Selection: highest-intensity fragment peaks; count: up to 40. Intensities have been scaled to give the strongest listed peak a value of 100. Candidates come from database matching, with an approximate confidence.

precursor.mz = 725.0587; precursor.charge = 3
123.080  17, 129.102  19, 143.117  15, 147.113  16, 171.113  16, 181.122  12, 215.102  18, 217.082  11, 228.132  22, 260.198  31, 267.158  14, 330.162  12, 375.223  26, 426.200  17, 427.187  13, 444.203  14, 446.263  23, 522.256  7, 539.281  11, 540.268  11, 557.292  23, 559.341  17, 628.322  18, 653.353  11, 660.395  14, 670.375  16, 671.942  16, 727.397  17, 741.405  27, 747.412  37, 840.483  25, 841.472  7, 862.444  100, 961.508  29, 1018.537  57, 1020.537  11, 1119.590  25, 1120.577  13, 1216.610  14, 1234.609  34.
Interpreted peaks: 147.113 y1+ +K, 260.198 y2+ +L, 375.223 y3+ +D, 446.263 y4+ +A, 559.341 y5+ +L, 660.395 y6+ +T, 747.412 y7+ +S, 862.444 y8+ +D, 961.508 y9+ +V, 1018.537 y10+ +G, 1119.590 y11+ +T, 1234.609 y12+ +D, 228.132 b2+ +LN, 444.203 b4+ +DT, 557.292 b5+ +L, 670.375 b6+ +I, 741.405 b7+ +A, 840.483 b8+ +V, 129.102 y1-H2O+, 1216.610 y12-H2O+, 426.200 b4-H2O+, 427.187 b4-NH3+, 539.281 b5-H2O+, 540.268 b5-NH3+, 653.353 b6-NH3+, 143.117 internal AV-CO, 171.113 internal AV, 215.102 internal VD, 217.082 internal DT, 330.162 internal DTL
Peptide call: LNDTLIAVVDTGVDSTLADLK
Probability correct: 0.99
Runners-up: -
Monoisotopic mass: 2172.1525 Da | Precursor error: +0.8 ppm | Backbone bonds with an ion: 18 of 20 | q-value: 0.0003

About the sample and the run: Sample source (organism): Bacillus subtilis. The study compares the proteome of Bacillus subtilis grown in two biofilm modes, pellicle biofilm and swarming, and the bacterial response to cerium oxide and SiO2 nanoparticles at high and low concentrations in each mode. Shotgun proteomics was used to find differences linked to growth mode, such as sporulation, and to nanoparticle exposure, such as iron homeostasis. The proteins had been digested by trypsin. Instrument of acquisition: Q Exactive.